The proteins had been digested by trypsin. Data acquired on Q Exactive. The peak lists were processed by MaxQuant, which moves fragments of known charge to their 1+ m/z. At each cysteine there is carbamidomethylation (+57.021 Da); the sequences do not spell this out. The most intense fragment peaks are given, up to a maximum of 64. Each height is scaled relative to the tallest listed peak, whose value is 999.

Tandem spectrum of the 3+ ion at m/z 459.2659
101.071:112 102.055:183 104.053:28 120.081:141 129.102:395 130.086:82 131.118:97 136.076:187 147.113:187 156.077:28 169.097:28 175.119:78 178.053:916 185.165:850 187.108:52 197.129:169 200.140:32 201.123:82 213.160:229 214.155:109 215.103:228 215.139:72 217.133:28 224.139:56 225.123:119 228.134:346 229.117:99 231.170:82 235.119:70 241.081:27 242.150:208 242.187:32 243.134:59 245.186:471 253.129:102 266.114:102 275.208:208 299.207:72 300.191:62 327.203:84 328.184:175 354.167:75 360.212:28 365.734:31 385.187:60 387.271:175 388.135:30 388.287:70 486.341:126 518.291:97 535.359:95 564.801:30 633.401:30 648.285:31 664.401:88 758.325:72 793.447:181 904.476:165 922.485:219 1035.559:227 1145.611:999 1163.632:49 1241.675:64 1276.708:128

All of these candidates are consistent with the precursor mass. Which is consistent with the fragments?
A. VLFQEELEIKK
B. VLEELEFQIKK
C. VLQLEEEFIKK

Option C: VLQLEEEFIKK. A count of matched b and y ions gives 6 for A, 6 for B and 12 for C.

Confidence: confident
Annotated peaks:
- 101.071: imm(Q)
- 102.055: imm(E)
- 120.081: imm(F)
- 129.102: y_1-H2O
- 130.086: y_1-NH3
- 147.113: y_1
- 185.165: a_2
- 213.160: b_2
- 214.155: internal LQ-CO
- 215.139: internal LE-CO
- 225.123: internal LE-H2O
- 242.150: internal LQ
- 242.187: internal IK
- 243.134: internal LE
- 275.208: y_2
- 388.135: internal EEE
- 388.287: y_3
- 518.291: y_8²⁺
- 535.359: y_4
- 664.401: y_5
- 793.447: y_6
- 904.476: y_7-H2O
- 922.485: y_7
- 1035.559: y_8
- 1145.611: y_9-H2O
- 1163.632: y_9
- 1276.708: y_10